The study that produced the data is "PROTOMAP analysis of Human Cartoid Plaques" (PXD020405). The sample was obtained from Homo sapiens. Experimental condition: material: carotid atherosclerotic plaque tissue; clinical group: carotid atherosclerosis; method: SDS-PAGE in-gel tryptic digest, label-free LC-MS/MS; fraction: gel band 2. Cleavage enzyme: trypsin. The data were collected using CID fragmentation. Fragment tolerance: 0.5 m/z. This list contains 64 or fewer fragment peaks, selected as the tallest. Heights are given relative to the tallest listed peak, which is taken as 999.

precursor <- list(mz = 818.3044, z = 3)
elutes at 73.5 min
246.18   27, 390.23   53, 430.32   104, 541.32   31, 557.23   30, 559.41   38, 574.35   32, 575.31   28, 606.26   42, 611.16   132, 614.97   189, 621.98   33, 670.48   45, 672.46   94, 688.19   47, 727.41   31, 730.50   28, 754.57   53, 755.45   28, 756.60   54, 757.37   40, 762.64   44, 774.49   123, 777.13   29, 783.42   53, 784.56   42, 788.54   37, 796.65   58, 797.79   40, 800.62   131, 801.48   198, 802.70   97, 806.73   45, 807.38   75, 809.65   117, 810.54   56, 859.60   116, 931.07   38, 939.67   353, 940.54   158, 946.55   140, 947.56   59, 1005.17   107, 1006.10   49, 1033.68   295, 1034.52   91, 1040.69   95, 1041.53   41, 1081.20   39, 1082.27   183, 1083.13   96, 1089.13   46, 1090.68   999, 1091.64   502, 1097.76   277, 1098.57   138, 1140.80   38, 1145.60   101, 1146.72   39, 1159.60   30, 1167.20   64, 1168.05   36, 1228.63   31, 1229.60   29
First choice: C[Propionamide]VNGMC[Carbamidomethyl]VC[Carbamidomethyl]DDGYTGEDC[Carbamidomethyl]RDR
Chance of being right: 75%
Runners-up: none in contention
Observed mass: 2451.891 Da
Peak labels: a2 (246.18) | y4 (606.26) | y10++ (614.97) | y11++ (672.46) | y13++ (809.65) | y14++ (859.60) | y15++ (939.67) | y16++ (1005.17) | y17++ (1033.68) | y18++ (1090.68) | y10 (1228.63) | y10 isotope (1229.60)